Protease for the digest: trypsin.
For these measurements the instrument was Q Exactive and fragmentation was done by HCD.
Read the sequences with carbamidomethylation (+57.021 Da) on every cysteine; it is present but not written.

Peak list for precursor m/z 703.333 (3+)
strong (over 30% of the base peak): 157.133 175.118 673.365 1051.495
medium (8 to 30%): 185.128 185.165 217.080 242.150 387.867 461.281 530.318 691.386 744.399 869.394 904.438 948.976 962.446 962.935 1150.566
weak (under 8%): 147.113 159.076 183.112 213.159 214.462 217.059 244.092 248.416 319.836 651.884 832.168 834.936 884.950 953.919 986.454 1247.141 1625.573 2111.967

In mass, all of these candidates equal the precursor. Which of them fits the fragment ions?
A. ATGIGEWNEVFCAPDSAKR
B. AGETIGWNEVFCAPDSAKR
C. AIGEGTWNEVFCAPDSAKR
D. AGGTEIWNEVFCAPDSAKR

AIGEGTWNEVFCAPDSAKR, candidate C.

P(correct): 0.99
Peaks accounted for: 157.133 = a2; 673.365 = y6; 175.118 = y1; 1051.495 = y9; 461.281 = y4; 242.150 = b3; 904.438 = y8; 185.128 = b2; 962.446 = y17^2+; 744.399 = y7; 869.394 = y15^2+; 1150.566 = y10; 159.076 = internal GT; 244.092 = internal NE; 953.919 = y17-17^2+